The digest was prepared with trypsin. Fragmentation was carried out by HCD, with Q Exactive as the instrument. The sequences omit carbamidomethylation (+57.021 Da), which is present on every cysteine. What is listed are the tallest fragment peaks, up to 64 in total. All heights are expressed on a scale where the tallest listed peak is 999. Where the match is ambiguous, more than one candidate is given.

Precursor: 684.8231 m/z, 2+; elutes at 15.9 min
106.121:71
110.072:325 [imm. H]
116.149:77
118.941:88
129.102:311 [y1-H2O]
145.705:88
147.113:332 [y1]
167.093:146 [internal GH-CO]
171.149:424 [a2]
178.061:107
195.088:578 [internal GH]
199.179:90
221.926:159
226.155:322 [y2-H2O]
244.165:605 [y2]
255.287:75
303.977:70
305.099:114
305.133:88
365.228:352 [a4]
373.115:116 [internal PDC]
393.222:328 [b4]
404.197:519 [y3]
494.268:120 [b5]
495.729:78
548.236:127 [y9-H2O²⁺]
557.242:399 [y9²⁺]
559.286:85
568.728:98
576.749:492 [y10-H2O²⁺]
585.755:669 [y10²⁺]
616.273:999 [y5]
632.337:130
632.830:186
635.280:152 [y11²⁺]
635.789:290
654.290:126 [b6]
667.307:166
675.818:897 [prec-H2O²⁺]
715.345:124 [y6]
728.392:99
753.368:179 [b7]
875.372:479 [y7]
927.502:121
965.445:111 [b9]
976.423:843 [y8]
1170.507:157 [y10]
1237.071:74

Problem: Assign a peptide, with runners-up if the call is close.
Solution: VVGHTCVPDCPK - almost certain, 99%

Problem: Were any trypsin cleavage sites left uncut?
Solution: None.

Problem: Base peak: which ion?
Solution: The peak at m/z 616.273 belongs to y5, i.e. the last 5 residues (PDCPK), charge 1+.

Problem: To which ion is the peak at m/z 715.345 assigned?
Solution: The ion observed at m/z 715.345 is y6. It represents the last 6 residues (VPDCPK), charge 1+.

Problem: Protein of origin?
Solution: EGF-like domain-containing protein (PSYICH_LOCUS12196, A0A9P0CZZ8), residues 219 to 230.